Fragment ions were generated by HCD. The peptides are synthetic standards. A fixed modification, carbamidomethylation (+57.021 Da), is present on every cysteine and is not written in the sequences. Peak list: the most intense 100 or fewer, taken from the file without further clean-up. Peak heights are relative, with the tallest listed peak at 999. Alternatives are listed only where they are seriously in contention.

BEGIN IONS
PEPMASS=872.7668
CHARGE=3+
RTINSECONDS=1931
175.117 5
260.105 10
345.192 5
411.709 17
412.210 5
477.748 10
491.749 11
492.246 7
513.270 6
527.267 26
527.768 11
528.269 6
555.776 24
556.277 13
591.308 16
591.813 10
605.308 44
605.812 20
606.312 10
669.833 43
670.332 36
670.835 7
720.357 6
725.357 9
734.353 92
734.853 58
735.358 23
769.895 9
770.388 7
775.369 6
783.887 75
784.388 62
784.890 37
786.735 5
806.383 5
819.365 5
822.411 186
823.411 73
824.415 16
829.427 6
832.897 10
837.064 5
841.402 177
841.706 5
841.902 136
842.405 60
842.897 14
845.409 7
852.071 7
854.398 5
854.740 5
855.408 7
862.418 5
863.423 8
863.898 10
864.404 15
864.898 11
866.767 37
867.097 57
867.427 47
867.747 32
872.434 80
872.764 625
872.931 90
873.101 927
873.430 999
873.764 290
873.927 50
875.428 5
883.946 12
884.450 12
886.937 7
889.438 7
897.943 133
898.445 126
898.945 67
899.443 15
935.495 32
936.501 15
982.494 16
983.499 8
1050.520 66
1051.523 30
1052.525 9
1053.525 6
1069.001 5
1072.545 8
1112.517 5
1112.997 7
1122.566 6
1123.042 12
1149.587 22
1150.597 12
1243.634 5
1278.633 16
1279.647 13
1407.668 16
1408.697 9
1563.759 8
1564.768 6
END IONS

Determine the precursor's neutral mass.
Result 2615.279 Da; calc: (m/z − 1.00728) × 3.

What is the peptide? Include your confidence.
MGALTSRQHAGVEEVDIPSNSVYR
Match confidence: 99%

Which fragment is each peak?
175.12 -> y1+, 260.11 -> b3+, 411.71 -> y7++, 412.21 -> y7++ 13C, 491.75 -> b9++, 492.25 -> b9++ 13C, 527.27 -> b10++, 527.77 -> b10++ 13C, 528.27 -> b10++ 13C2, 555.78 -> b11++, 556.28 -> b11++ 13C, 605.31 -> b12++, 605.81 -> b12++ 13C, 606.31 -> b12++ 13C2, 669.83 -> b13++, 670.33 -> b13++ 13C, 670.84 -> b13++ 13C2, 725.36 -> y6+, 734.35 -> b14++, 734.85 -> b14++ 13C, 735.36 -> b14++ 13C2, 775.37 -> b15-NH3++, 783.89 -> b15++, 784.39 -> b15++ 13C, 784.89 -> b15++ 13C2, 822.41 -> y7+, 823.41 -> y7+ 13C, 824.42 -> y7+ 13C2, 841.40 -> b16++, 841.90 -> b16++ 13C, 842.41 -> b16++ 13C2, 866.77 -> precursor-H2O+++, 867.10 -> precursor-H2O+++ 13C, 867.43 -> precursor-H2O+++ 13C2, 872.76 -> precursor+++, 873.10 -> precursor+++ 13C, 873.43 -> precursor+++ 13C2, 873.76 -> precursor+++ 13C3, 889.44 -> b17-NH3++, 897.94 -> b17++, 898.45 -> b17++ 13C, 898.95 -> b17++ 13C2, 899.44 -> b17++ 13C3, 935.50 -> y8+, 936.50 -> y8+ 13C, 982.49 -> b9+, 983.50 -> b9+ 13C, 1050.52 -> y9+, 1051.52 -> y9+ 13C, 1052.53 -> y9+ 13C2, 1053.53 -> y9+ 13C3, 1149.59 -> y10+, 1150.60 -> y10+ 13C, 1278.63 -> y11+, 1279.65 -> y11+ 13C, 1407.67 -> y12+, 1563.76 -> y14+, 1564.77 -> y14+ 13C

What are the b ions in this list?
b3, b9, b10, b11, b12, b13, b14, b15, b16 and b17.

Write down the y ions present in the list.
y1, y6, y7, y8, y9, y10, y11, y12 and y14.